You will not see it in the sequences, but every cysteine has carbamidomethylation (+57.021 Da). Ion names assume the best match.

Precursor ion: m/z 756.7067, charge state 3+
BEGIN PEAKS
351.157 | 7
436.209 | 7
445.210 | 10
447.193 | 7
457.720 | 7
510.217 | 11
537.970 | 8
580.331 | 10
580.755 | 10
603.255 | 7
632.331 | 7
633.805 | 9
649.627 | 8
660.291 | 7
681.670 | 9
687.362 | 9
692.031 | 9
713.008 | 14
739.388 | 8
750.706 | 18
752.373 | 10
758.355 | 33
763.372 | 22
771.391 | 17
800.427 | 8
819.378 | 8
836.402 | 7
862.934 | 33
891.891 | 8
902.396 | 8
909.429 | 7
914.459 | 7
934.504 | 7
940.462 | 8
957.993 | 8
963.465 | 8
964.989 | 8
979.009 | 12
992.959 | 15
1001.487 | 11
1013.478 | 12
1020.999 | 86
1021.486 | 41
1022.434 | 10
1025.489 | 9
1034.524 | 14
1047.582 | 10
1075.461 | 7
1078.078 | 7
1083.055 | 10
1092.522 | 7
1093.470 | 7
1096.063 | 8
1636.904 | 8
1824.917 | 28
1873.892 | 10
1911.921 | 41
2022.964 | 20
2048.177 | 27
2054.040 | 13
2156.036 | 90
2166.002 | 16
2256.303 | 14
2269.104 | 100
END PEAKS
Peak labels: 934.50 y8, 1047.58 y9, 964.99 y16++, 1093.47 b9, 1824.92 y15-NH3, 1911.92 y16-NH3, 1021.00 y17-NH3++, 510.22 b5-H2O, 1075.46 b9-H2O, 750.71 p-H2O+++
Rank 1: IN(-nh3)ESTQNWHQLENIGNFIK - unlikely, 15% or INESTQN(-nh3)WHQLENIGNFIK - unlikely, 15% or something unlisted - likely, 70%
The peaks do not settle the modification site.
Observed mass: 2267.098 Da

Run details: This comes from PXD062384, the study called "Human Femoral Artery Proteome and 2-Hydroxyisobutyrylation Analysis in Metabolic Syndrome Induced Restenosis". The sample originates from Homo sapiens. Digestion was done with trypsin. Mass spectrometer used: timsTOF Pro. These are deconvoluted peaks, so an ion of higher charge, the precursor included, can appear at its 1+ m/z.